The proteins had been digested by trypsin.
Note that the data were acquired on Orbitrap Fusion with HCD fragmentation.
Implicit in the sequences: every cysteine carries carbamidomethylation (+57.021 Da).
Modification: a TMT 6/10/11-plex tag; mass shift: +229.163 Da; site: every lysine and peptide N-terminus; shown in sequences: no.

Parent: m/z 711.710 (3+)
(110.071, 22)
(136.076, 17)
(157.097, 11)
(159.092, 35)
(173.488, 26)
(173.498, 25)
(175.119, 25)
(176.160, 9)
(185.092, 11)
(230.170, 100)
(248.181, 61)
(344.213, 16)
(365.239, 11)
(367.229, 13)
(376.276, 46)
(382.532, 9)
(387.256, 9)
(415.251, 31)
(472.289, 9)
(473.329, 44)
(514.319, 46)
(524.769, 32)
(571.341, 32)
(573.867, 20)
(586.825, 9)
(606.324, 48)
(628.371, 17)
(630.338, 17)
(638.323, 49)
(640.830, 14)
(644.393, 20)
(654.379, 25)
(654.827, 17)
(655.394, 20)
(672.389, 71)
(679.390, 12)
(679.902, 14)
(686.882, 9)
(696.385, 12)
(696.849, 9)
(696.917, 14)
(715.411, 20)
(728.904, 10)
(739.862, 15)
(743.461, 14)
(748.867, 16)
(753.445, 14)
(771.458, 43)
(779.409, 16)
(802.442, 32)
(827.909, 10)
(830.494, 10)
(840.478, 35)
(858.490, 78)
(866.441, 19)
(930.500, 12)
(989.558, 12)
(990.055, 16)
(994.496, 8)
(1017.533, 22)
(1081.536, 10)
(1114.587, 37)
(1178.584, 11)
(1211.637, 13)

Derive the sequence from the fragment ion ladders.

Precursor m/z 711.710 at 3+ works out to 2132.108 Da neutral mass.

y ions read from the C-terminal end; the starting point is water plus a proton (19.018):
y1 175.119: +156.101 = R
y? 779.409: +604.290 = a gap that this step does not resolve
y? 866.441: +87.032 = S
y? 994.496: +128.055 = Q
y? 1081.536: +87.040 = S
y? 1178.584: +97.048 = P
What remains between the final y ion and the whole peptide (MH+)? 954.53 = a gap that this step does not resolve

b-ion series, N-terminus onward, starting at 1.007 (a proton):
b1 344.213: +343.206 = N with the terminal +229.16
b2 415.251: +71.038 = A
b3 514.319: +99.068 = V
b4 571.341: +57.022 = G
b5 672.389: +101.048 = T
b6 771.458: +99.069 = V
b7 858.490: +87.032 = S

From b 858.490, y 1178.584 and the neutral mass: 97.05 = P

What the steps support is NAVGTVSPPSQS<604.290>R; they leave the rest open.

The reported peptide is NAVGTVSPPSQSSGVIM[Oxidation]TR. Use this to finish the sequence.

Gap 604.290 -> SGVIM[Oxidation]T (604.289)
Peptide mass: 2132.110 Da (calculated).

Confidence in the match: 99%
Assigned peaks:
- y1, 175.119
- whole tag, 230.170
- b1, 344.213
- a2, 387.256
- b2, 415.251
- y4-CH4SO, 472.289
- b3, 514.319
- b4, 571.341
- y12-CH4SO 2+, 606.324
- y12 2+, 638.323
- a5, 644.393
- b5-H2O, 654.379
- b5, 672.389
- y7-CH4SO, 715.411
- a6, 743.461
- b6-H2O, 753.445
- b6, 771.458
- y7, 779.409
- y8-CH4SO, 802.442
- a7, 830.494
- b7-H2O, 840.478
- b7, 858.490
- y8, 866.441
- y9-CH4SO, 930.500
- y9, 994.496
- y10-CH4SO, 1017.533
- y10, 1081.536
- y11-CH4SO, 1114.587
- y11, 1178.584
- y12-CH4SO, 1211.637